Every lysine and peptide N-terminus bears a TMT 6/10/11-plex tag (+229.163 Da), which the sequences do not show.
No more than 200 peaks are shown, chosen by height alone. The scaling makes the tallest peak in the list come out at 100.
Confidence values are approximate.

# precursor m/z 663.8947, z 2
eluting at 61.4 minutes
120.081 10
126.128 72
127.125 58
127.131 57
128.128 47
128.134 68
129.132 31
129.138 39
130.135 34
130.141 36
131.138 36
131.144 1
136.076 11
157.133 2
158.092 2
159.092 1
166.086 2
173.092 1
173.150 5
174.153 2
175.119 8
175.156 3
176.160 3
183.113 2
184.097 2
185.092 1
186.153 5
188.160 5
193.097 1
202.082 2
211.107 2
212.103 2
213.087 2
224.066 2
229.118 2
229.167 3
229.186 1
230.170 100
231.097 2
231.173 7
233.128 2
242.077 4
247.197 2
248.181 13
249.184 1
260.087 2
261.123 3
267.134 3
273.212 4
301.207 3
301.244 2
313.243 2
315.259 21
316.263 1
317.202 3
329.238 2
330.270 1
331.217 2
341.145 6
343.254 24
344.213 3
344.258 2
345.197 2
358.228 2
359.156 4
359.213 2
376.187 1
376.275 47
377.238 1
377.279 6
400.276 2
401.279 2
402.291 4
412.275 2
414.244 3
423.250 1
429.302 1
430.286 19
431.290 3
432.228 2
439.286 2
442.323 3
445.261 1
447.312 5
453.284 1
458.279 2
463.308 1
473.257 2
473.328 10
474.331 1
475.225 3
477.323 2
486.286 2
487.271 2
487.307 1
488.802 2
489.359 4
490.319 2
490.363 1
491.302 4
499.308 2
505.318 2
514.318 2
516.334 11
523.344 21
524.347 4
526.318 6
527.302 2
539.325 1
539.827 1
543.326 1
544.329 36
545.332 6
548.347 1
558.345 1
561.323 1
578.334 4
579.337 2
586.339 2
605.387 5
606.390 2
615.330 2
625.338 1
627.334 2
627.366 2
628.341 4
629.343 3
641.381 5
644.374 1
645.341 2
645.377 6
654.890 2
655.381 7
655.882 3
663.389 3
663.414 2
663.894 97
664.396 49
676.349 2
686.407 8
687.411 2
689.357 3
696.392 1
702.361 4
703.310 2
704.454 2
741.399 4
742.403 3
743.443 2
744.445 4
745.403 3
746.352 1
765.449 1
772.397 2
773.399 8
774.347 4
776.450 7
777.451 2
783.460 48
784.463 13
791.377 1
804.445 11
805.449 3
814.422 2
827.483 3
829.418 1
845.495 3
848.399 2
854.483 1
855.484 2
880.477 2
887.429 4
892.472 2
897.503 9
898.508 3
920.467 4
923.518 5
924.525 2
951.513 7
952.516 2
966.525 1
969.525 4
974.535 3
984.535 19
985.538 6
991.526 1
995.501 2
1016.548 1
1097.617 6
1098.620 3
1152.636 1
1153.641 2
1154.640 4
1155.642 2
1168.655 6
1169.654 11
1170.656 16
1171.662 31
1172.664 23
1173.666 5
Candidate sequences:
- LSNPYFK (99%)
Modified residues: only the fixed ones
Chemical formula: C58[13C]8H101N11[15N]2O15
Precursor mass error: -0.1 ppm
Intensity explained: 72%
Bonds covered: 6 of 6
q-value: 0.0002
From protein: Uncharacterized protein (Dmel\CG15386, Q9VQ88)
Organism: Drosophila melanogaster
Order not shown by the fragments: none
Ions assigned: 376.275 [y1] | 523.344 [y2] | 686.407 [y3] | 783.460 [y4] | 897.503 [y5] | 984.535 [y6] | 343.254 [b1] | 430.286 [b2] | 544.329 [b3] | 641.381 [b4] | 804.445 [b5] | 951.513 [b6] | 765.449 [y4-H2O] | 880.477 [y5-NH3] | 966.525 [y6-H2O] | 412.275 [b2-H2O] | 526.318 [b3-H2O] | 527.302 [b3-NH3] | 315.259 [a1] | 402.291 [a2] | 516.334 [a3] | 776.450 [a5] | 923.518 [a6] | 654.890 [precursor-H2O 2+] | 655.381 [precursor-NH3 2+] | 663.894 [precursor 2+] | 202.082 [int(SN)] | 212.103 [int(NP)] | 233.128 [int(PY-CO)] | 261.123 [int(PY)] | 120.081 [F immonium] | 136.076 [Y immonium] | 230.170 [cleaved tag] | 126.128 [reporter ion] | 127.125 [reporter ion] | 127.131 [reporter ion] | 128.128 [reporter ion] | 128.134 [reporter ion] | 129.132 [reporter ion] | 129.138 [reporter ion] | 130.135 [reporter ion] | 130.141 [reporter ion] | 131.138 [reporter ion] | 131.144 [reporter ion] | 231.173 [cleaved tag isotope] | 316.263 [a1 isotope] | 344.258 [b1 isotope] | 377.279 [y1 isotope] | 431.290 [b2 isotope] | 524.347 [y2 isotope] | 545.332 [b3 isotope] | 655.882 [precursor-NH3 2+ isotope] | 664.396 [precursor 2+ isotope] | 687.411 [y3 isotope] | 777.451 [a5 isotope] | 784.463 [y4 isotope] | 805.449 [b5 isotope] | 898.508 [y5 isotope] | 924.525 [a6 isotope] | 952.516 [b6 isotope] | 985.538 [y6 isotope]

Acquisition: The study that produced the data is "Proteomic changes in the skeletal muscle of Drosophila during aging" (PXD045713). Sample organism: Drosophila melanogaster. Digested with trypsin. The measurements used Orbitrap Fusion as the mass spectrometer and HCD for fragmentation.